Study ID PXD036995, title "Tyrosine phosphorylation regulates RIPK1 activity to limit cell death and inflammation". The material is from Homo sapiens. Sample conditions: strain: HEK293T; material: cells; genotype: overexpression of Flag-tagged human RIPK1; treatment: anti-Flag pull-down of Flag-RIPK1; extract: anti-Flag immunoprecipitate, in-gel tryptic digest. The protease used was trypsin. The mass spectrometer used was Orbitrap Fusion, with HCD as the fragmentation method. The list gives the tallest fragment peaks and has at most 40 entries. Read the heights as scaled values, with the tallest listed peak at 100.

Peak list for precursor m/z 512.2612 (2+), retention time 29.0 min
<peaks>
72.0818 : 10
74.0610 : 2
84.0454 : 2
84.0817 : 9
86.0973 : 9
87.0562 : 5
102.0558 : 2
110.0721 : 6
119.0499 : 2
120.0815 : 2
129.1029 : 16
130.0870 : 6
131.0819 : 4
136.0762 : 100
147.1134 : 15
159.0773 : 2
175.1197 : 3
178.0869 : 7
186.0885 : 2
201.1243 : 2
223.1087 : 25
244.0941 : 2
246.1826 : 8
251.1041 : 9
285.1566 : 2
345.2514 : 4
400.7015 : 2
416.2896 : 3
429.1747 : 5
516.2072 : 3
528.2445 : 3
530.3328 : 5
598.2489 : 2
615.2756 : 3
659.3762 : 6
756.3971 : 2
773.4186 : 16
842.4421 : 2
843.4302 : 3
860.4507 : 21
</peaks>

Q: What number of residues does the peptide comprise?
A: The peptide is 9 residues long.

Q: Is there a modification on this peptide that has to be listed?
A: None.

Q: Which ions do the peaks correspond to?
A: 72.0818: V immonium; 84.0454: E-H2O immonium; 84.0817: K-NH3 immonium; 87.0562: N immonium; 102.0558: E immonium; 129.1029: y1-H2O+; 130.0870: y1-NH3+; 136.0762: Y immonium; 147.1134: y1+; 186.0885: int. NA; 223.1087: a2+; 244.0941: int. NE; 246.1826: y2+; 251.1041: b2+; 285.1566: int. NAV; 345.2514: y3+; 416.2896: y4+; 429.1747: int. NENA; 530.3328: y5+; 659.3762: y6+; 756.3971: y7-NH3+; 773.4186: y7+; 842.4421: y8-H2O+; 843.4302: y8-NH3+; 860.4507: y8+

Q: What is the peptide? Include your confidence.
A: YSNENAVVK (confidence 0.99)

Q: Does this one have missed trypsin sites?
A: It has none.

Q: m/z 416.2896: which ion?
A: m/z 416.2896 is due to y4+, that is, the last 4 residues (AVVK), charge 1+.